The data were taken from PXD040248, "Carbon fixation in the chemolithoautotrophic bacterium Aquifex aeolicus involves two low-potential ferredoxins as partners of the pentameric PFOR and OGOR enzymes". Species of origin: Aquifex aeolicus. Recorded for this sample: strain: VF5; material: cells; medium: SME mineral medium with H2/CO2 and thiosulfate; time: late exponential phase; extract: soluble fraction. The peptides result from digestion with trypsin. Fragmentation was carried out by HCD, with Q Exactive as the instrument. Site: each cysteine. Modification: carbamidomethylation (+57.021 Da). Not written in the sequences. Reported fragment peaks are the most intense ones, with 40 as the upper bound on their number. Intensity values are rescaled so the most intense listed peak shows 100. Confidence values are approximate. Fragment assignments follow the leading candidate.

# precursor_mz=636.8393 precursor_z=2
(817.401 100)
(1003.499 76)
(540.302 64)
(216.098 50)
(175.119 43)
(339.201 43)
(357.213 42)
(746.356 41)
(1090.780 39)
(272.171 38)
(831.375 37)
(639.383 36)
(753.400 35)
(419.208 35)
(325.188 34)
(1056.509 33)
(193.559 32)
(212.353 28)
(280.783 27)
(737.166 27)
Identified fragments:
175.119 y1 +R
272.171 y2 +P
419.208 y3 +M(ox)
746.356 y6 +NNV
817.401 y7 +A
1003.499 y9 +SV
357.213 b4
753.400 y7-CH4SO
339.201 b4-H2O
Proposed peptides:
* GVISVANNVM(ox)PR (prob. 99%)
Elemental formula: C53H93N17O17S | Calculated mass: 1271.6656 Da | Error: -1.2 ppm | Bond coverage: 7 of 11 | Measured neutral mass: 1271.664 Da | Order taken from the database: G1-I3, N7-V9